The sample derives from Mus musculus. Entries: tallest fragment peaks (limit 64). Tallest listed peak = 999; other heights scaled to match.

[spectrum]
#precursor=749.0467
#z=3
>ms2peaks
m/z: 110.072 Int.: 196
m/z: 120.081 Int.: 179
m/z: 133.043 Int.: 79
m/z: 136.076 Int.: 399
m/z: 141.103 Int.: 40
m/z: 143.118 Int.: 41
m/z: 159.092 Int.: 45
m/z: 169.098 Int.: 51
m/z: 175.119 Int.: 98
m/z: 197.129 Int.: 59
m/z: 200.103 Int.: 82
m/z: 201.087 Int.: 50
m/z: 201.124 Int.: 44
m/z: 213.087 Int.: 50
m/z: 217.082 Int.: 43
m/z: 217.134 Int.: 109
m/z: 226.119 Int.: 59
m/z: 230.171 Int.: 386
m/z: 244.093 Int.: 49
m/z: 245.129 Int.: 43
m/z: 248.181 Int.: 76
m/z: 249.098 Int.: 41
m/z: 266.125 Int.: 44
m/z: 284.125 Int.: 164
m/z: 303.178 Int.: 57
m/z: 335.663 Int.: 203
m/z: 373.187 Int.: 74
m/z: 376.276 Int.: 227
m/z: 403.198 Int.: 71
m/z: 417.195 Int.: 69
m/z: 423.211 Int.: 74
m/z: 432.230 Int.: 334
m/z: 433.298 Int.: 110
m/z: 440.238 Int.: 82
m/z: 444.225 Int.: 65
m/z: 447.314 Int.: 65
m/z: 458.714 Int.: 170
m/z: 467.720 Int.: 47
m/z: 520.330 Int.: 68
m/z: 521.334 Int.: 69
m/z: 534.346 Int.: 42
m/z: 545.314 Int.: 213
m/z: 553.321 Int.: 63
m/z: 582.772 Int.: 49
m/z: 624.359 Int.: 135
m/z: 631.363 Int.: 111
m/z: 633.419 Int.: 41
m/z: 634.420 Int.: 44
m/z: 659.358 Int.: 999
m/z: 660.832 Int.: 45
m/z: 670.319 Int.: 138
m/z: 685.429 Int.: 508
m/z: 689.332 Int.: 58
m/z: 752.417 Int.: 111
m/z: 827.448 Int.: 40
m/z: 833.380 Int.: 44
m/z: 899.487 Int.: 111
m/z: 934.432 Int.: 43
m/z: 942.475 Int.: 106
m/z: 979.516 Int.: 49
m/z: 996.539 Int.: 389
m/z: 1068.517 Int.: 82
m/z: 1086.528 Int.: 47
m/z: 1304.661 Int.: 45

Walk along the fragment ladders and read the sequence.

The neutral mass of the precursor (m/z 749.0467, 3+) is 2244.118 Da.

In the y series, reading runs from the C-terminus and begins at water plus a proton (19.018):
y1 175.119: +156.101 = R
y2 303.178: +128.059 = Q
y3 440.238: +137.060 = H
y4 553.321: +113.083 = L/I
y5 624.359: +71.038 = A
y6 752.417: +128.058 = Q
y7 899.487: +147.070 = F
y8 996.539: +97.052 = P
Intact peptide (MH+) less the final y ion: 1248.59 = unidentified residues

b ladder as read from the N-terminus, with a proton (1.007) as the base:
b2 432.230: +431.223 = a gap that fits A + M, or D + S, after taking off the terminal +229.16 (order open)
b3 545.314: +113.084 = L/I
b4 659.358: +114.044 = N
b6 827.448: +168.090 = a gap that fits A + P (order open)
b7 942.475: +115.027 = possibly D
b9 1086.528: +144.053 = a gap that fits G + S (order open)

Between the cleavages of b 1086.528 and y 996.539, by the precursor mass: 163.07 = Y

Putting the steps together: [gap 431.223]LN[gap 168.090][gap 115.027][gap 144.053]YPFQALHQR. This is not a full sequence. Mass does not tell L from I, so L stands for either.

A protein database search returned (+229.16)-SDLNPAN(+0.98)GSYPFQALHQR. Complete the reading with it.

- (+229.16)-SD: calculated 431.222, observed 431.223
- PA: calculated 168.090, observed 168.090
- N(+0.98): calculated 115.027, observed 115.027
- GS: calculated 144.053, observed 144.053
Peptide mass: 2244.113 Da (calculated).

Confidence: confident, 99%
Ion assignments: b4 at 659.358 | imm. Y at 136.076 | y8 at 996.539 | intact tag at 230.171 | b2 at 432.230 | b3 at 545.314 | imm. H at 110.072 | imm. F at 120.081 | internal PAN(+0.98) at 284.125 | y5 at 624.359 | y7 at 899.487 | a4 at 631.363 | y6 at 752.417 | internal PF-CO at 217.134 | b7 at 942.475 | y1 at 175.119 | internal QA at 200.103 | y3 at 440.238 | b9-H2O at 1068.517 | y3-NH3 at 423.211 | internal PFQ at 373.187 | internal PFQA at 444.225 | y4 at 553.321 | y2 at 303.178 | internal PA at 169.098 | y8-NH3 at 979.516 | internal AN(+0.98)G at 244.093 | b9 at 1086.528 | internal HQ at 266.125 | internal PF at 245.129 | internal PA-CO at 141.103 | b6 at 827.448